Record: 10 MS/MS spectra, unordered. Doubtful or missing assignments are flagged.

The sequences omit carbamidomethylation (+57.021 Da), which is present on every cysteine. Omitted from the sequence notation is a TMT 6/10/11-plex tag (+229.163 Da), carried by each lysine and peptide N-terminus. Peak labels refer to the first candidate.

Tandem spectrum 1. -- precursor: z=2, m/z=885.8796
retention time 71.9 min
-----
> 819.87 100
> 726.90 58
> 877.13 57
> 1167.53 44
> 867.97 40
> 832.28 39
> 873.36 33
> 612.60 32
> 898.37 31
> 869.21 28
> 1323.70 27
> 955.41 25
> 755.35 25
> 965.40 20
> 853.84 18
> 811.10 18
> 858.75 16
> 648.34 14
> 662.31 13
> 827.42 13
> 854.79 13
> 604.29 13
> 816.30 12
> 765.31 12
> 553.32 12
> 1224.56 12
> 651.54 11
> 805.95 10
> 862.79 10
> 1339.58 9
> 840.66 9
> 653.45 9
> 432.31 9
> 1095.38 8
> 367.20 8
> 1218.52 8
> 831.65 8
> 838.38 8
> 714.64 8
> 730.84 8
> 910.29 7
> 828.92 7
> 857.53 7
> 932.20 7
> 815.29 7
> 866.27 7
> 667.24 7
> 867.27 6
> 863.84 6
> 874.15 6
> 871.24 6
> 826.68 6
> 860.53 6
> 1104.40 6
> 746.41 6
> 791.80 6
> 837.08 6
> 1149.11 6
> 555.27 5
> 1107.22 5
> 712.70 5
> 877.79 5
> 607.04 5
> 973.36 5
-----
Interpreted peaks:
604.29 y(6)
816.30 y(8) +PD
873.36 y(9) +G
1104.40 y(11) +CA
1218.52 y(12) +N
367.20 b(1) +H
553.32 b(3) +AD
667.24 b(4) +N
827.42 b(5) +C
898.37 b(6) +A
955.41 b(7) +G
1167.53 b(9) +PD
1224.56 b(10) +G
1323.70 b(11) +V
662.31 b(11)++
726.90 b(12)++ +E
755.35 b(13)++ +G
819.87 b(14)++ +E
877.13 precursor-H2O++
Plausible peptides:
1) HADNCAGPDGVEGEN (0.99)
Monoisotopic mass: 1769.7478 Da
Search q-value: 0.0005
Species: Rattus norvegicus
Precursor neutral mass: 1769.745 Da

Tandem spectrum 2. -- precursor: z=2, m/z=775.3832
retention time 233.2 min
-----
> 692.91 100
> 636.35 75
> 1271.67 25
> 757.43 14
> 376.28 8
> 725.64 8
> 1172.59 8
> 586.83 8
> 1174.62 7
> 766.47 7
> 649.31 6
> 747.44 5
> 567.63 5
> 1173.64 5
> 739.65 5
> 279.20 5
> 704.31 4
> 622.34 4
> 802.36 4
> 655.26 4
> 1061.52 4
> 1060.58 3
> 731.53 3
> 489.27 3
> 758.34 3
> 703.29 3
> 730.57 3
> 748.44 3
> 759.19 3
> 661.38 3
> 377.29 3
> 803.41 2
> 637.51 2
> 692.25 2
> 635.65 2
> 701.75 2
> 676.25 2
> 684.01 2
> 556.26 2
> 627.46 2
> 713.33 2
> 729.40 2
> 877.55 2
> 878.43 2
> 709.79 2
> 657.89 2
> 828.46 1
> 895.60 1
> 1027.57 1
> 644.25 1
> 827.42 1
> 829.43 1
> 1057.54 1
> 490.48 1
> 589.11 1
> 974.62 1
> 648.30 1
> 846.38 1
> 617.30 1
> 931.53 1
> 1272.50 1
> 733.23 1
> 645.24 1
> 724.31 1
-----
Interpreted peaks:
279.20 y(2) +LF
622.34 y(5) +EDV
655.26 b(3) +YYV
1057.54 b(7)
1172.59 b(8) +D
1271.67 b(9) +V
766.47 precursor-H2O++
1173.64 b(8) isotope
1272.50 b(9) isotope
Plausible peptides:
1) YYVGDTEDVLF (0.90)
Monoisotopic mass: 1548.7551 Da
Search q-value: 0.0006
Species: Rattus norvegicus
Precursor neutral mass: 1548.752 Da

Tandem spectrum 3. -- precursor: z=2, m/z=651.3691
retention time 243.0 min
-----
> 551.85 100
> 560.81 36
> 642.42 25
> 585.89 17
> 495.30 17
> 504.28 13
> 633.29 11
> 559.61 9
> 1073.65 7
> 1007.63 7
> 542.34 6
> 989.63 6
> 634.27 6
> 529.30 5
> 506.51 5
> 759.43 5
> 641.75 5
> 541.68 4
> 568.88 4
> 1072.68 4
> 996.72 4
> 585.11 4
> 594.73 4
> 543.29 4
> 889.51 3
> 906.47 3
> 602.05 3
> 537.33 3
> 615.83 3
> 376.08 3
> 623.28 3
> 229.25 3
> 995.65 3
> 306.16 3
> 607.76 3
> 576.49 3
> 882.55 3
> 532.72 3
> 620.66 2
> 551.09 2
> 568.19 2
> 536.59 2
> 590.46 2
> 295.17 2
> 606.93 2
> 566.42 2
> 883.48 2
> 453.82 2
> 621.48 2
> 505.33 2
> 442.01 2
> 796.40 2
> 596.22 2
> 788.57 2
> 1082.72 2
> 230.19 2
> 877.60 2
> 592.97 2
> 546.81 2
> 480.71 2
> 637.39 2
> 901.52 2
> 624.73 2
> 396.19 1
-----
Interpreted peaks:
295.17 y(2) +LY
506.51 b(2) +IY
759.43 b(5) +GPV
906.47 b(6) +F
1007.63 b(7) +T
989.63 b(7)-H2O
Plausible peptides:
1) IYGPVFTLY (0.80)
Precursor neutral mass: 1300.724 Da

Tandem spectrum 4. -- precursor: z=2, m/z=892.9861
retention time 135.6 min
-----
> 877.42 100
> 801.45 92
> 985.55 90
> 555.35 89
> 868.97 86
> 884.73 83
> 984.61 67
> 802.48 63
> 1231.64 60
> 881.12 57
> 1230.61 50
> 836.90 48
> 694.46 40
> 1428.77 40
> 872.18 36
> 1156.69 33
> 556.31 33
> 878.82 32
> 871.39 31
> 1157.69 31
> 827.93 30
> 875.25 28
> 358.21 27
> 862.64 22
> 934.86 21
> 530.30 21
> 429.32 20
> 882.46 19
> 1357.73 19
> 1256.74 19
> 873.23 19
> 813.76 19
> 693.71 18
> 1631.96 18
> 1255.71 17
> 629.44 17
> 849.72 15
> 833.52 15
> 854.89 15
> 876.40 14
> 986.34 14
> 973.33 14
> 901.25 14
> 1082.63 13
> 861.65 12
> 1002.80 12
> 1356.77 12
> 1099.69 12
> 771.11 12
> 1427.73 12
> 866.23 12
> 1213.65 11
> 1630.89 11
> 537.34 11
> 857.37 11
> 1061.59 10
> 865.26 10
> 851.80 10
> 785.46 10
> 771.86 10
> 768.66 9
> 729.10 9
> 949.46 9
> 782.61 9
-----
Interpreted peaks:
555.35 y(5)
984.61 y(9)
1099.69 y(10) +D
1156.69 y(11) +G
1255.71 y(12) +V
1356.77 y(13) +T
1427.73 y(14) +A
358.21 b(1) +Q
429.32 b(2) +A
530.30 b(3) +T
629.44 b(4) +V
801.45 b(6) +GD
1230.61 b(10)
771.11 b(13)++ +RPG
537.34 y(5)-H2O
1082.63 y(10)-NH3
882.46 b(7)-H2O
1213.65 b(10)-NH3
556.31 y(5) isotope
1157.69 y(11) isotope
Plausible peptides:
1) QATVGDVNTDRPGLL (0.99)
Monoisotopic mass: 1783.9631 Da
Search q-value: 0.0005
Precursor neutral mass: 1783.958 Da

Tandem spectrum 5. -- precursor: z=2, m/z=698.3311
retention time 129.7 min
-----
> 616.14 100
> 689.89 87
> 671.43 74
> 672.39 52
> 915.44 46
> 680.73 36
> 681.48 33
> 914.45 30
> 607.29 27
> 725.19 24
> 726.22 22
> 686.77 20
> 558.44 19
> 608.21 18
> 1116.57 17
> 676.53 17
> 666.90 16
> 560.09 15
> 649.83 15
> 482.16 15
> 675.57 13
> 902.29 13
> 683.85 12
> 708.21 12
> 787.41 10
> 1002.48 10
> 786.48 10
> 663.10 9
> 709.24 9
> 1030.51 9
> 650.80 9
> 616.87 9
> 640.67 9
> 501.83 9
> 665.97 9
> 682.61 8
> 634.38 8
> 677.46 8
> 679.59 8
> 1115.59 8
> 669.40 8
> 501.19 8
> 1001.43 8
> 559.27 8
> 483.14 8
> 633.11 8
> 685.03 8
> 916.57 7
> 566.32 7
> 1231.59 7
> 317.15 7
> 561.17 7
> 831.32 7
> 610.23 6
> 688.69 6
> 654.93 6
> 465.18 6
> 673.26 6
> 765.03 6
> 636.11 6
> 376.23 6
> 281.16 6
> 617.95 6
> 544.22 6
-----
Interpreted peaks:
281.16 y(2) +DF
482.16 y(4) +SN
610.23 y(5) +Q
725.19 y(6) +D
558.44 b(3) +AQE
671.43 b(4) +I
786.48 b(5) +D
914.45 b(6) +Q
1001.43 b(7) +S
1115.59 b(8) +N
465.18 y(4)-NH3
708.21 y(6)-NH3
559.27 b(3) isotope
Plausible peptides:
1) AQEIDQSNDF (0.99)
Monoisotopic mass: 1394.6517 Da
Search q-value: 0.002
Species: Rattus norvegicus
Precursor neutral mass: 1394.648 Da

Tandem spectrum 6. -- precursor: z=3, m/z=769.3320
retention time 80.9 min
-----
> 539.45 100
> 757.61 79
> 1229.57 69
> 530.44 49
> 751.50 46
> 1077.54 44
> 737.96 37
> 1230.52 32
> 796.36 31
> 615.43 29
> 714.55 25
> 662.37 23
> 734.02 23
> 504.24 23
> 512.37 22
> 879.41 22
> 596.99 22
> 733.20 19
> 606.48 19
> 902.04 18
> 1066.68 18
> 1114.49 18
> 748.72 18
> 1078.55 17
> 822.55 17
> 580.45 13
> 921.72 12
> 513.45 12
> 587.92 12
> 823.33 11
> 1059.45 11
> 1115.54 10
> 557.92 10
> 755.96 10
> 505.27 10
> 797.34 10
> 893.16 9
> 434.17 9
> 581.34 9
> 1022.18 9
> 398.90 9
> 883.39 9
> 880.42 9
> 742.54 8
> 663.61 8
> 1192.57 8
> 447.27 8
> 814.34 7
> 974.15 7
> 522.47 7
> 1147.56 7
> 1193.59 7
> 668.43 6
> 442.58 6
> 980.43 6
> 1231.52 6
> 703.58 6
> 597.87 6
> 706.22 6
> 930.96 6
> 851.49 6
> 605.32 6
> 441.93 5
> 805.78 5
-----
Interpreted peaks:
447.27 y(4)
504.24 y(5) +G
605.32 y(6) +T
662.37 y(7) +G
879.41 y(9) +GC
980.43 y(10) +T
1077.54 y(11) +P
539.45 y(11)++
1192.57 y(12) +D
596.99 y(12)++
755.96 y(15)++ +SCA
668.43 b(3) +QM[Oxidation]Y
796.36 b(4) +Q
883.39 b(5) +S
1114.49 b(7) +CA
1229.57 b(8) +D
714.55 b(10)++ +PT
851.49 b(13)++ +GCG
974.15 b(16)++ +TGS
1066.68 b(18)++ +NA
530.44 y(11)-H2O++
587.92 y(12)-H2O++
734.02 b(11)-H2O++
1022.18 b(17)-H2O++
797.34 b(4) isotope
880.42 y(9) isotope
1078.55 y(11) isotope
1115.54 b(7) isotope
1193.59 y(12) isotope
1230.52 b(8) isotope
Plausible peptides:
1) QM[Oxidation]YQSCADPTGCGTGSNAR (0.99)
Monoisotopic mass: 2304.9725 Da
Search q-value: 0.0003
Species: Rattus norvegicus
Precursor neutral mass: 2304.974 Da

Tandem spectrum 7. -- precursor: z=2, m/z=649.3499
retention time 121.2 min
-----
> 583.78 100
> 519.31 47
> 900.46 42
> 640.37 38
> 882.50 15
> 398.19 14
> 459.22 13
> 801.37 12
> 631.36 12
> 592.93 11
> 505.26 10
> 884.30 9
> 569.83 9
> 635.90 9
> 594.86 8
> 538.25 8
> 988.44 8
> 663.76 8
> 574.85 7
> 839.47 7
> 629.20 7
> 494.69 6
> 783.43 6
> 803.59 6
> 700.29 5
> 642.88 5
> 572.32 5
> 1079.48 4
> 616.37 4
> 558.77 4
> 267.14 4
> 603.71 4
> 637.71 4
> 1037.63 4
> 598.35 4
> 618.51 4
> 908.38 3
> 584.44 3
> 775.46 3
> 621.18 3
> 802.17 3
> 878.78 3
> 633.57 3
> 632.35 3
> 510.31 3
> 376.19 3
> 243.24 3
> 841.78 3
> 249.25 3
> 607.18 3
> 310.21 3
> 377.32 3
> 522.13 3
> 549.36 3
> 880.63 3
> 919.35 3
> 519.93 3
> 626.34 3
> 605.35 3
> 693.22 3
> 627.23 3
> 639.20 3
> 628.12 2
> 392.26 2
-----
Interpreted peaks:
398.19 y(3) +HEL
598.35 y(5) +TV
839.47 y(8) +IGA
459.22 b(2) +ND
572.32 b(3) +I
700.29 b(5) +GA
801.37 b(6) +T
900.46 b(7) +V
1037.63 b(8) +H
519.31 b(8)++
583.78 b(9)++ +E
783.43 b(6)-H2O
882.50 b(7)-H2O
640.37 precursor-H2O++
Plausible peptides:
1) NDIGATVHEL (0.99)
Monoisotopic mass: 1296.6877 Da
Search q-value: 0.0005
Species: Rattus norvegicus
Precursor neutral mass: 1296.685 Da

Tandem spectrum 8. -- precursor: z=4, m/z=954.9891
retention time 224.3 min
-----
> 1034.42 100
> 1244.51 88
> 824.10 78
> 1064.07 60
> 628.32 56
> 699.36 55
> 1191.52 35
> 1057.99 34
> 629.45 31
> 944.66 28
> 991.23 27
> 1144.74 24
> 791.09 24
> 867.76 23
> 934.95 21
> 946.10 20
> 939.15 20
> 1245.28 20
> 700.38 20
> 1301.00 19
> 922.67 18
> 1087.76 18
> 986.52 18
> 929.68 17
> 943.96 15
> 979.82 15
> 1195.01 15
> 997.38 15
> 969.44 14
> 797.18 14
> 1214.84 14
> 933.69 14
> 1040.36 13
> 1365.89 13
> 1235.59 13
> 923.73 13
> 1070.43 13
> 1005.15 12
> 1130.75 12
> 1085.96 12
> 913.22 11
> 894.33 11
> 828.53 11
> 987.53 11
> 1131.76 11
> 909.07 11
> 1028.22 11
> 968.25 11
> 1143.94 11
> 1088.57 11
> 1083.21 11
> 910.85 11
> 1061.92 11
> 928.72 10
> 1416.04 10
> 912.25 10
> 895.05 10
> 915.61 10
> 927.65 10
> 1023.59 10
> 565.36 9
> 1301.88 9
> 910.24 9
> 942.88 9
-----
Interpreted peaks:
628.32 y(6)
699.36 y(7) +A
828.53 y(8) +E
986.52 y(10) +GT
565.36 b(7)++
943.96 b(14)++
1195.01 b(19)++
1301.00 b(21)++ +VL
1416.04 b(23)++ +ET
969.44 y(10)-NH3
1087.76 b(17)++ or y(11)
1244.51 b(20)++ or b(8)
700.38 y(7) isotope
987.53 y(10) isotope
Plausible peptides:
1) DAGADKIDWGDNAVASEITVLETGTEAPEGVAR via the M+1 peak (0.80)
2) DAGADKIDWGDN[Deamidated]AVASEITVLETGTEAPEGVAR (0.10)
Species: Rattus norvegicus
Precursor neutral mass: 3815.927 Da (M+1 peak)

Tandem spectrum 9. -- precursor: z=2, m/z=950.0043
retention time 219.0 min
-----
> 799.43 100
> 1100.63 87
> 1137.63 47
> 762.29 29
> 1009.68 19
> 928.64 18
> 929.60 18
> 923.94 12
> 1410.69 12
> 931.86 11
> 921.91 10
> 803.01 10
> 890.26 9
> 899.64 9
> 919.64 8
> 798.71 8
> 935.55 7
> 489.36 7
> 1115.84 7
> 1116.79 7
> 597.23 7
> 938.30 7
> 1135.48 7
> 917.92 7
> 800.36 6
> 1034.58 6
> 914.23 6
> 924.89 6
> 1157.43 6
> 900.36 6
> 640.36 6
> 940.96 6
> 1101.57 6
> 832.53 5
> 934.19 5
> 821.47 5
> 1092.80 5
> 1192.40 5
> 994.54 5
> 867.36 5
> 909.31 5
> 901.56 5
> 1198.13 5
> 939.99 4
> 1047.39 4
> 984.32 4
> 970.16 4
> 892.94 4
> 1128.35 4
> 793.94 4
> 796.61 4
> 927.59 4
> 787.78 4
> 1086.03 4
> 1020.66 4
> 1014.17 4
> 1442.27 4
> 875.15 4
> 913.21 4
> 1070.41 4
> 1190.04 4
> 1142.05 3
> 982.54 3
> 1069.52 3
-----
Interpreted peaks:
762.29 y(6)
890.26 y(7) +Q
1100.63 y(9) +PL
1410.69 y(13)
489.36 b(3) +TSA
799.43 b(7)
1009.68 b(9) +PL
1137.63 b(10) +Q
800.36 b(7) isotope
1101.57 y(9) isotope
Plausible peptides:
1) TSAPGGVPLQPQELEF (0.80)
Precursor neutral mass: 1897.994 Da

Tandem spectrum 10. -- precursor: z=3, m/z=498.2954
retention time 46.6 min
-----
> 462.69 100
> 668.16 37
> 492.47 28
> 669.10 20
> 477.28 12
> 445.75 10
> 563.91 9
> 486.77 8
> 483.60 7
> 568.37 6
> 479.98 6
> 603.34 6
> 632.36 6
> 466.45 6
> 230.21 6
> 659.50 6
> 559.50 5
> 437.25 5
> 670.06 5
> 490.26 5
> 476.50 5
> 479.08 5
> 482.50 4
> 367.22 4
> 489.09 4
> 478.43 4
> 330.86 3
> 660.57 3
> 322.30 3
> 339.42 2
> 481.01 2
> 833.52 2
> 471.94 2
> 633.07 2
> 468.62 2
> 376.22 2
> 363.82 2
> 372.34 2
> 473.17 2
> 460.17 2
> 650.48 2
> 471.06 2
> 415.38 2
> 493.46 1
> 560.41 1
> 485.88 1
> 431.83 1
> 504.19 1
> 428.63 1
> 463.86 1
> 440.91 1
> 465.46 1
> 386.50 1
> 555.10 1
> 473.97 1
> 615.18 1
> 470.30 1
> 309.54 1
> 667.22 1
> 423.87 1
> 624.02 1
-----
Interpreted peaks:
490.26 y(2) +NK
603.34 y(3) +I
833.52 y(5) +TE
563.91 y(7)++ +HR
367.22 b(1) +H
445.75 b(5)++
559.50 b(7)++ +IN
632.36 a(3)
486.77 y(6)-NH3++ or y(6)-H2O++
492.47 precursor-H2O+++
Plausible peptides:
1) HHRTEINK (0.95)
Monoisotopic mass: 1491.8676 Da
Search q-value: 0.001
Precursor neutral mass: 1491.864 Da

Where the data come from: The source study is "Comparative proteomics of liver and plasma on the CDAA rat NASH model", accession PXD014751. Derived from Rattus norvegicus. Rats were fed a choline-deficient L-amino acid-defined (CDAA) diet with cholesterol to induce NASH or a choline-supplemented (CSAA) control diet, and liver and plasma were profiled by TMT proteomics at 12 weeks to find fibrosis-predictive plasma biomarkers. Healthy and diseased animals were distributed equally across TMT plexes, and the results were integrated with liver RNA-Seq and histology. Sample conditions: strain: Han Wistar (RjHan:WI); time: 12 weeks on diet; diet: CDAA and CSAA animals mixed in one TMT plex. The protein sample was treated with trypsin for digestion. Instrument used: Orbitrap Fusion Lumos. Fragmentation used: CID. Fragments were measured at unit resolution, so match them within 0.5 m/z.